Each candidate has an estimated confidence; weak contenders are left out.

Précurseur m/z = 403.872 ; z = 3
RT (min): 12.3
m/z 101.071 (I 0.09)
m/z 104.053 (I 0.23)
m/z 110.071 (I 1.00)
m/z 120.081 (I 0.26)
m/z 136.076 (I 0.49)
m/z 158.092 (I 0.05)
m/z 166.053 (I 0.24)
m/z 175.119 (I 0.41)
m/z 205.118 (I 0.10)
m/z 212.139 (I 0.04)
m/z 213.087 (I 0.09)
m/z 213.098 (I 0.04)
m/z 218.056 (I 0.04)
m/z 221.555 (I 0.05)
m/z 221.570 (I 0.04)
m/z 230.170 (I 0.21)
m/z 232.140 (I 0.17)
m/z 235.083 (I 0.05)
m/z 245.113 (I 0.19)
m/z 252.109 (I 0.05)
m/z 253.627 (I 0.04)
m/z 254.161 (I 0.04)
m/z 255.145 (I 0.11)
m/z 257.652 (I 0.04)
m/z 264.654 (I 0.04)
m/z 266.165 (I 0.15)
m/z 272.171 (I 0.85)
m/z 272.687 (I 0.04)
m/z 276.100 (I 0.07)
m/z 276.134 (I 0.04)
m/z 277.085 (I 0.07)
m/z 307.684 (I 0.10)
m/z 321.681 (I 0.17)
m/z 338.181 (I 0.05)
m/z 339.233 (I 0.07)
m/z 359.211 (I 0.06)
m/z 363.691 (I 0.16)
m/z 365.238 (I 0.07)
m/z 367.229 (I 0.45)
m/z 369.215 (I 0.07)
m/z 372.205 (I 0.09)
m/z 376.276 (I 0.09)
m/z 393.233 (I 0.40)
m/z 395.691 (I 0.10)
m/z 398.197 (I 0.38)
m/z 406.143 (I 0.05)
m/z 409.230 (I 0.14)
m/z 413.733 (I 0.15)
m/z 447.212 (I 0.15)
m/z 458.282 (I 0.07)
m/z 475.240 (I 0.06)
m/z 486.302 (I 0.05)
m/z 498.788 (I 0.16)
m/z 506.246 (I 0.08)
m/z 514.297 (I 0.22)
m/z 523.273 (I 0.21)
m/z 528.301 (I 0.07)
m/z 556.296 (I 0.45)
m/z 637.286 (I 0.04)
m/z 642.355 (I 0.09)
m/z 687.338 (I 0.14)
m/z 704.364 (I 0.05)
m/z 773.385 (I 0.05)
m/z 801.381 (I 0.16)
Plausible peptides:
  (+229.16)-YYMNHPR [confident]
PTMs: a TMT 6/10/11-plex tag on the N-terminus
Elemental formula: C52[13C]4H81N14[15N]O13S
Protein match: Alkylhydroperoxidase family enzyme, contains CxxC motif (DQK91_15660, A0A6P1ZDI2)
Taxon: Oceanidesulfovibrio marinus
Neutral mass: 1208.594 Da
Explained peaks: imm. M at 104.053; imm. H at 110.071; imm. Y at 136.076; y1-NH3 at 158.092; y1 at 175.119; y3^2 at 205.118; tag ion at 230.170; NH internal at 252.109; y4-NH3^2 at 253.627; y2-H2O at 254.161; y2-NH3 at 255.145; y2 at 272.171; a1 at 365.238; b1 at 393.233; parent-NH3^3 at 398.197; y3 at 409.230; y4-NH3 at 506.246; y4 at 523.273; a2 at 528.301; b2 at 556.296; y5-NH3 at 637.286; b3 at 687.338; a4 at 773.385; b4 at 801.381

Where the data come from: Sample: Oceanidesulfovibrio marinus. Conditions of this sample: run type: fraction series; strain: CS1; material: cells. The protein sample was treated with trypsin for digestion. MS/MS on Q Exactive Plus, fragmentation by HCD.